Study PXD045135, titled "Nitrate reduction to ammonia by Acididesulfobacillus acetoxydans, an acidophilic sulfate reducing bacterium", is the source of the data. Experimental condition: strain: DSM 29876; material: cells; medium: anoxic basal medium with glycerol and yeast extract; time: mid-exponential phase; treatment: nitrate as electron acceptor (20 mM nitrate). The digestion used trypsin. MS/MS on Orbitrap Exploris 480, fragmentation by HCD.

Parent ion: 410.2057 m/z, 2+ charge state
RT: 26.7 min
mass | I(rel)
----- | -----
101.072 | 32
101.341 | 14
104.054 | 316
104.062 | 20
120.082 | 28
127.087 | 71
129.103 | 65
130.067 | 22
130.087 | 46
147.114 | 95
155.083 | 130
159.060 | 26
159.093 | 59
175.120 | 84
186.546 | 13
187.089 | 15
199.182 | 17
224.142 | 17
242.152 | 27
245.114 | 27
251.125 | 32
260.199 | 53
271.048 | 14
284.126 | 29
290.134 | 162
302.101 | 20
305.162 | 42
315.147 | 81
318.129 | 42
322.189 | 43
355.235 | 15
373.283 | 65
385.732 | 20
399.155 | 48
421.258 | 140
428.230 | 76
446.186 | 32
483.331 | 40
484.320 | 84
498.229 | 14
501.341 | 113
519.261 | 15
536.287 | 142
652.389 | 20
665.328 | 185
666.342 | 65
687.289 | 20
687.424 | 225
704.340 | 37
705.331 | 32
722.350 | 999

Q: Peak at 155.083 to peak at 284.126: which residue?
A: Spacing 129.043 -> glutamate (E), residue mass 129.043.

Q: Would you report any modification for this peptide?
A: No, none.

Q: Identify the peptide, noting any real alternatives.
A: PGEDVFR
Estimated confidence: almost certain, 99%

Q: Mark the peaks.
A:
y6	722.350
y5	665.328
y4	536.287
y3	421.258
b2	155.083
y1	175.120
a2	127.087
b4	399.155
y2	322.189
y2-NH3	305.162
y6-H2O	704.340
y6-NH3	705.331
b3	284.126
F immonium	120.082
int GED	302.101
y4-NH3	519.261

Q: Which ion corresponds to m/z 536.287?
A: Ion: y4. m/z: 536.287. Corresponds to the last 4 residues (DVFR), charge 1+.

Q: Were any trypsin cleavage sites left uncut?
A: None present.

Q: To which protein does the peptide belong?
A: Thioredoxin reductase (DEACI_2540, A0A8S0X5R1), residues 118 to 124.

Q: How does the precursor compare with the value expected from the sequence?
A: The computed m/z is 410.2034; the error is therefore +5.6 ppm.